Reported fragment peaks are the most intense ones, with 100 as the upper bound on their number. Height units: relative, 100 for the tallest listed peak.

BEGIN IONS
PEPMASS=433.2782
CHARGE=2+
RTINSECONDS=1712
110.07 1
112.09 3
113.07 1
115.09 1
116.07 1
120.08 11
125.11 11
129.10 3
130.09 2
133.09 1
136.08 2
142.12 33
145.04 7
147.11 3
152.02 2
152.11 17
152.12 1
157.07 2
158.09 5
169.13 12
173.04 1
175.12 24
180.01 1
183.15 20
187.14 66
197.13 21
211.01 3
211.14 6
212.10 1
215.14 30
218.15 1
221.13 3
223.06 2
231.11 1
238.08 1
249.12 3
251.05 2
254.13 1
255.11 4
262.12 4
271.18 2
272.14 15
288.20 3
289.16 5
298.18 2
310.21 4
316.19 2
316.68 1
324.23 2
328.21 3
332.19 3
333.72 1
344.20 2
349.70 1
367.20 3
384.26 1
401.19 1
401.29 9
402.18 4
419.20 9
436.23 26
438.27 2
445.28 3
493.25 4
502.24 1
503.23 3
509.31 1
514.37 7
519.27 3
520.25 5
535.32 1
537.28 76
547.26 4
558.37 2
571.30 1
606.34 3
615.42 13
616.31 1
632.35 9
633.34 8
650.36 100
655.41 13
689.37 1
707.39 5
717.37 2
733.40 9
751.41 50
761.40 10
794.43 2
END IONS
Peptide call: LPPLIGQK (90%)
Chemical formula: C41H72N10O10; Calculated mass: 864.5433 Da; Share of listed intensity explained: 8%; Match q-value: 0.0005; Observed mass: 864.542 Da
Identified fragments: y1-H2O = 129.10, y1-NH3 = 130.09, y1 = 147.11, a2 = 183.15, b2 = 211.14, y6++ = 328.21, y3 = 332.19, y4 = 445.28, y5 = 558.37, y6 = 655.41
Looks chimeric with: LTLTFNR, 2+, precursor 432.75. Ions: y1 = 175.12, b2 = 215.14, y2 = 289.16, y3 = 436.23, y4 = 537.28, y5 = 650.36, y6 = 751.41

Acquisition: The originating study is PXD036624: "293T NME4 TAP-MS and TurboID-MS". Origin (species): Homo sapiens. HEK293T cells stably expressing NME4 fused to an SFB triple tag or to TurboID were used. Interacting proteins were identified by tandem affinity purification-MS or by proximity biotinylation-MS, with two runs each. Recorded for this sample: strain: HEK293T; material: cells; treatment: bait: NME4. Proteins were proteolysed with trypsin. Note that the data were acquired on Q Exactive HF with HCD fragmentation.